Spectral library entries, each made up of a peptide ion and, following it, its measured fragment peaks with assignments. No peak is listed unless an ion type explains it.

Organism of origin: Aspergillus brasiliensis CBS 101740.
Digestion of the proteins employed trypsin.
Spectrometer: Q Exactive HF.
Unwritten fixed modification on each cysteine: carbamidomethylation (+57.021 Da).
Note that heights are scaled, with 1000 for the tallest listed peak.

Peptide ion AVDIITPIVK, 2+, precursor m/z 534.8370
mz[84.08] = 83 [imm(K-NH3)]; mz[86.10] = 641 [imm(L/I)]; mz[129.10] = 189 [y1-H2O+]; mz[130.09] = 52 [y1-NH3+];
mz[143.12] = 1000 [a2+]; mz[147.11] = 86 [y1+]; mz[171.11] = 424 [b2+]; mz[183.15] = 73 [internal PI-CO];
mz[201.12] = 240 [internal DI-CO]; mz[211.14] = 111 [internal PI]; mz[229.12] = 82 [internal DI]; mz[246.18] = 130 [y2+];
mz[286.14] = 389 [b3+]; mz[310.21] = 118 [internal PIV]; mz[312.19] = 58 [internal ITP]; mz[342.20] = 74 [internal DII];
mz[443.25] = 55 [internal DIIT]; mz[456.32] = 430 [y4+]; mz[557.36] = 187 [y5+]; mz[670.45] = 176 [y6+];
mz[783.53] = 83 [y7+]; mz[898.56] = 304 [y8+]
Conf.: 99%

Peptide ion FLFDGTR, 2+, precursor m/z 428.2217
mz[86.10] = 429 [imm(L/I)]; mz[120.08] = 1000 [imm(F)]; mz[175.12] = 97 [y1+]; mz[233.16] = 540 [a2+];
mz[261.16] = 58 [b2+]; mz[333.19] = 351 [y3+]; mz[448.21] = 102 [y4+]; mz[595.28] = 471 [y5+]
Conf.: 90%

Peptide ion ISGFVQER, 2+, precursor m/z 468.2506
mz[72.08] = 124 [imm(V)]; mz[86.10] = 1000 [imm(L/I)]; mz[120.08] = 115 [imm(F)]; mz[173.13] = 149 [a2+];
mz[175.12] = 195 [y1+]; mz[201.12] = 101 [b2+]; mz[432.22] = 80 [y3+]; mz[735.37] = 158 [y6+];
mz[822.41] = 192 [y7+]
Conf.: 95%